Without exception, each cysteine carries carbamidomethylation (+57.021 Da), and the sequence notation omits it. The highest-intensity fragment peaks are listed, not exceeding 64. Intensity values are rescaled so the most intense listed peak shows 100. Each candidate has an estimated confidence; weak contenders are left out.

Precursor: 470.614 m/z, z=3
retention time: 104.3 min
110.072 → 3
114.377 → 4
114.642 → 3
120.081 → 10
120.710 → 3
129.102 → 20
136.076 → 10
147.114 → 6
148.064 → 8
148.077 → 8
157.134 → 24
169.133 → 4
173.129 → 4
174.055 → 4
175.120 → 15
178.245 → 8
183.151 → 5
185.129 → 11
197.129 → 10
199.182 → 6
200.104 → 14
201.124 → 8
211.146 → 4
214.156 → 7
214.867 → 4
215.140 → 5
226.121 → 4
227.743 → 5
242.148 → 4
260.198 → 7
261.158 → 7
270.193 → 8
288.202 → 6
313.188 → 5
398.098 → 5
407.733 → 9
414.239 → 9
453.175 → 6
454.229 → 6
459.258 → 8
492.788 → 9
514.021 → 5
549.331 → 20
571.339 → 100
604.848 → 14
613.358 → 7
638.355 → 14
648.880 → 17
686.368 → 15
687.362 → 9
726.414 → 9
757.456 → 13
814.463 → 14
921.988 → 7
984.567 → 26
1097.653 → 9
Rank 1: LAQIGLKDPWIR
Assignment confidence: 99%
Alternative assignments: none
Modified residues: none
Share of listed intensity explained: 57%
Cleavages seen: 9 of 11
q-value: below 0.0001
Source protein: NADH dehydrogenase [ubiquinone] 1 beta subcomplex subunit 3 (ndub-3, Q18095)
Protein positions: 33-44
Observed mass: 1408.820 Da
Peak annotations: y4 (571.339), y8 (984.567), a2 (157.134), y9++ (549.331), y11++ (648.880), y1 (175.120), y5 (686.368), y10-NH3++ (604.848), int(AQ) (200.104), y6 (814.463), b2 (185.129), int(GLKD) (414.239), y6++ (407.733), y9 (1097.653), y8++ (492.788), y2-H2O (270.193), y10++ (613.358), y2 (288.202), b3 (313.188)

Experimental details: Organism(s): Caenorhabditis elegans. The study asks how two protective Pseudomonas isolates from the natural C. elegans microbiota change the host proteome. Wild-type worms were raised on peptone-free medium plates with lawns of P. lurida MYb11, P. fluorescens MYb115 or the control E. coli OP50, and were harvested as young adults, with four biological replicates per diet. Sample details: material: whole body; genotype: wild type; treatment: Escherichia coli OP50 (control); time: 12 h post L4 (young adult); medium: peptone-free medium plates. Protease for the digest: trypsin. Mass spectrometer: Orbitrap Fusion Lumos. Fragmentation method: HCD.